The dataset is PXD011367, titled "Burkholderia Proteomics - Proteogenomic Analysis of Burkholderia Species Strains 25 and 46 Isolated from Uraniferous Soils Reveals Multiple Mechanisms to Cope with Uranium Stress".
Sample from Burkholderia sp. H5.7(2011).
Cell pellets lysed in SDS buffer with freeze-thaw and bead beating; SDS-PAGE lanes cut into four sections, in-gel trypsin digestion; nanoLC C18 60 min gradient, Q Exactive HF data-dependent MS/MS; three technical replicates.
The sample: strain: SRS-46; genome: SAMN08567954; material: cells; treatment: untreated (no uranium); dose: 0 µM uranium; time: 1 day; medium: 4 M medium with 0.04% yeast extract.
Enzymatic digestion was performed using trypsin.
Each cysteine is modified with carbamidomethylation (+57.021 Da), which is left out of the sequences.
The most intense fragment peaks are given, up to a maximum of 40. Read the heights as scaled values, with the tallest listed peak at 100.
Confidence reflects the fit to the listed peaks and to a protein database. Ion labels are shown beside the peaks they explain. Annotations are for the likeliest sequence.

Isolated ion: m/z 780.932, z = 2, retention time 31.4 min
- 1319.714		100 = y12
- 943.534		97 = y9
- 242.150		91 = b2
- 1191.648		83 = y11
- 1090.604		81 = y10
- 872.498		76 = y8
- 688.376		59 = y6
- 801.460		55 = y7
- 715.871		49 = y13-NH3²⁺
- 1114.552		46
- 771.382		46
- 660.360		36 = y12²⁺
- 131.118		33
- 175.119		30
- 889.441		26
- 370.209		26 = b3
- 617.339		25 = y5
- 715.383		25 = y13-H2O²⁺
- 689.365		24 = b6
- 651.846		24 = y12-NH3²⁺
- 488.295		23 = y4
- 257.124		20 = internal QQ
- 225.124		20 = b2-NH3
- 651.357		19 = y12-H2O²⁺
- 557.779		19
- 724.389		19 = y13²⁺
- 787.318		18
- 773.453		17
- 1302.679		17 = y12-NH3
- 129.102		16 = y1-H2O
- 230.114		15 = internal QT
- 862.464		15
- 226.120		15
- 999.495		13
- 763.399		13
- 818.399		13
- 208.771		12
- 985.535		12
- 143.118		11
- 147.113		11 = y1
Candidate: IQQTFAALAEQGRK
Confidence: 0.99
PTMs: none; Formula: C68H113N21O21; Backbone bonds with an ion: 11 of 13; Precursor neutral mass: 1559.849 Da